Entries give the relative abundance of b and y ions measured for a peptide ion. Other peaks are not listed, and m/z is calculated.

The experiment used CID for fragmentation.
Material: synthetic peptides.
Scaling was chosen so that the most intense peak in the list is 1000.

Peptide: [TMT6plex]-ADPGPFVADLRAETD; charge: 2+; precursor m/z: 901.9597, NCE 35
(301.21, 50) "b1"
(416.23, 790) "b2"
(570.31, 30) "b4"
(591.27, 10) "y5"
(684.88, 60) "b11 2+"
(704.36, 730) "y6"
(720.40, 20) "b12 2+"
(784.92, 110) "b13 2+"
(814.43, 30) "b6"
(819.38, 30) "y7"
(835.44, 70) "b14 2+"
(890.42, 10) "y8"
(913.50, 40) "b7"
(984.54, 40) "b8"
(989.49, 20) "y9"
(1099.56, 550) "b9"
(1212.65, 10) "b10"
(1233.61, 30) "y11"
(1290.63, 20) "y12"
(1387.69, 1000) "y13"
(1502.71, 20) "y14"

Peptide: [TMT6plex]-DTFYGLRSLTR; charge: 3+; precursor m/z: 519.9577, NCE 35
(175.12, 186) "y1"
(276.17, 35) "y2"
(316.70, 12) "y5 2+"
(345.20, 221) "b1"
(373.24, 35) "y6 2+"
(389.25, 70) "y3"
(401.75, 70) "y7 2+"
(446.24, 198) "b2"
(476.28, 419) "y4"
(483.28, 58) "y8 2+"
(541.80, 244) "b7 2+"
(556.81, 58) "y9 2+"
(585.31, 221) "b8 2+"
(593.31, 604) "b3"
(607.34, 1000) "y10 2+"
(632.38, 35) "y5"
(641.85, 279) "b9 2+"
(692.38, 814) "b10 2+"
(756.38, 151) "b4"
(813.40, 267) "b5"
(926.48, 58) "b6"

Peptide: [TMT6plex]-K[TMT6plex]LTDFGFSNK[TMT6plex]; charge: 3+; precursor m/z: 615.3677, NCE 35
(294.22, 30) "b1 2+"
(350.76, 30) "b2 2+"
(376.28, 40) "y1"
(401.28, 40) "b3 2+"
(458.80, 1000) "b4 2+"
(490.32, 60) "y2"
(532.33, 60) "b5 2+"
(560.84, 130) "b6 2+"
(577.35, 160) "y3"
(587.43, 20) "b1"
(634.38, 70) "b7 2+"
(677.89, 60) "b8 2+"
(724.42, 50) "y4"
(734.91, 80) "b9 2+"
(781.44, 90) "y5"
(916.59, 30) "b4"
(928.51, 240) "y6"
(1043.54, 30) "y7"
(1120.68, 10) "b6"
(1144.58, 10) "y8"
(1257.67, 10) "y9"

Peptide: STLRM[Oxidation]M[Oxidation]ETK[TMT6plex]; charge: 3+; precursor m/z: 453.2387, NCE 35
(189.09, 60) "b2"
(239.17, 10) "y2 2+"
(303.69, 20) "y3 2+"
(376.28, 210) "y1"
(377.20, 90) "y4 2+"
(441.20, 1000) "b7 2+"
(458.27, 20) "b4"
(477.32, 200) "y2"
(491.72, 80) "b8 2+"
(528.77, 190) "y6 2+"
(585.31, 580) "y7 2+"
(605.31, 20) "b5"
(606.37, 60) "y3"
(635.84, 10) "y8 2+"

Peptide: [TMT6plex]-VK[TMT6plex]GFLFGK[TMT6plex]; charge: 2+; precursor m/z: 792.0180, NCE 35
(329.24, 210) "b1"
(376.28, 250) "y1"
(433.30, 540) "y2"
(445.80, 50) "b4 2+"
(502.34, 120) "b5 2+"
(575.87, 100) "b6 2+"
(580.37, 750) "y3"
(604.38, 70) "b7 2+"
(627.90, 990) "y7 2+"
(686.50, 770) "b2"
(693.45, 410) "y4"
(743.52, 230) "b3"
(840.52, 180) "y5"
(890.59, 400) "b4"
(897.54, 1000) "y6"
(1003.67, 580) "b5"
(1150.74, 590) "b6"
(1207.76, 250) "b7"
(1254.80, 630) "y7"

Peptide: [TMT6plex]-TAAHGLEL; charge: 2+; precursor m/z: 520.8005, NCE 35
(261.14, 10) "y2"
(305.68, 50) "b4 2+"
(320.18, 10) "y6 2+"
(334.19, 310) "b5 2+"
(390.73, 240) "b6 2+"
(431.25, 10) "y4"
(455.25, 1000) "b7 2+"
(473.29, 60) "b3"
(568.31, 20) "y5"
(610.35, 110) "b4"
(667.37, 30) "b5"
(780.46, 60) "b6"

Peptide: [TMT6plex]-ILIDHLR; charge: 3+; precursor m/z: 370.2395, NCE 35
(175.12, 100) "y1"
(213.13, 540) "y3 2+"
(270.65, 180) "y4 2+"
(288.20, 400) "y2"
(327.19, 90) "y5 2+"
(343.25, 200) "b1"
(383.73, 30) "y6 2+"
(411.26, 240) "b5 2+"
(425.26, 430) "y3"
(456.34, 1000) "b2"
(467.80, 40) "b6 2+"
(540.29, 620) "y4"
(569.42, 210) "b3"
(653.37, 40) "y5"
(684.45, 320) "b4"

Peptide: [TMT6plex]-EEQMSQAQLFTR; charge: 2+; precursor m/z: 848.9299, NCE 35
(276.17, 70) "y2"
(359.21, 700) "b1"
(423.24, 220) "y3"
(475.76, 50) "y8 2+"
(488.26, 1000) "b2"
(536.32, 340) "y4"
(605.31, 30) "y10 2+"
(616.31, 950) "b3"
(664.38, 310) "y5"
(669.83, 60) "y11 2+"
(735.41, 420) "y6"
(747.35, 700) "b4"
(834.39, 450) "b5"
(863.47, 210) "y7"
(950.51, 540) "y8"
(962.45, 350) "b6"
(1033.48, 300) "b7"
(1081.55, 320) "y9"
(1161.54, 340) "b8"
(1209.60, 370) "y10"
(1274.62, 200) "b9"
(1338.65, 130) "y11"
(1421.69, 60) "b10"
(1522.74, 150) "b11"